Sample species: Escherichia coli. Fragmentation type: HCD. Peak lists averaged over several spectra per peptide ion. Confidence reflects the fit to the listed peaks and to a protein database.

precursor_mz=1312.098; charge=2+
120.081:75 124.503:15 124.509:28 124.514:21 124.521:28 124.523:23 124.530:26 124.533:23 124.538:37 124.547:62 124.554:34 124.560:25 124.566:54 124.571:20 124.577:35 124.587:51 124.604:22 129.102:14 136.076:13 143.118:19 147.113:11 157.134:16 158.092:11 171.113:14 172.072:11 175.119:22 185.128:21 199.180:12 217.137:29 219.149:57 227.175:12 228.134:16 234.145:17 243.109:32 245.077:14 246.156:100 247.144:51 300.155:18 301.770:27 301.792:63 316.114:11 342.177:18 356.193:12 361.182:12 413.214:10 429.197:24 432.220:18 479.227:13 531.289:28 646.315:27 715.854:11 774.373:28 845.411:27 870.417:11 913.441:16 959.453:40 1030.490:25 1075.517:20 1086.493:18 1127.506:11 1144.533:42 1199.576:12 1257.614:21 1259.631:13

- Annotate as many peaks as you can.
  157.134 [a2], 158.092 [y1-NH3], 175.119 [y1], 185.128 [b2], 246.156 [y2], 300.155 [b3], 316.114 [int ADE], 361.182 [y3], 413.214 [int LNAN], 429.197 [b4], 432.220 [y4], 531.289 [y5], 646.315 [y6], 774.373 [y7], 845.411 [y8], 870.417 [b8], 959.453 [y9], 1030.490 [y10], 1086.493 [b10], 1127.506 [y11-NH3], 1144.533 [y11], 1257.614 [y12]

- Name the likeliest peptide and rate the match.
  1. IADELEAQSES[+79.9663]ILNANAQDVADAR: 85%
2. IADELEAQS[+79.9663]ESILNANAQDVADAR: 15%

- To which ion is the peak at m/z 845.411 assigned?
  You are looking at y8 at m/z 845.411, which corresponds to the last 8 residues (AQDVADAR), charge 1+.

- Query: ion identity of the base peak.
  The peak at m/z 246.156 comes from y2, that is, the last 2 residues (AR), charge 1+.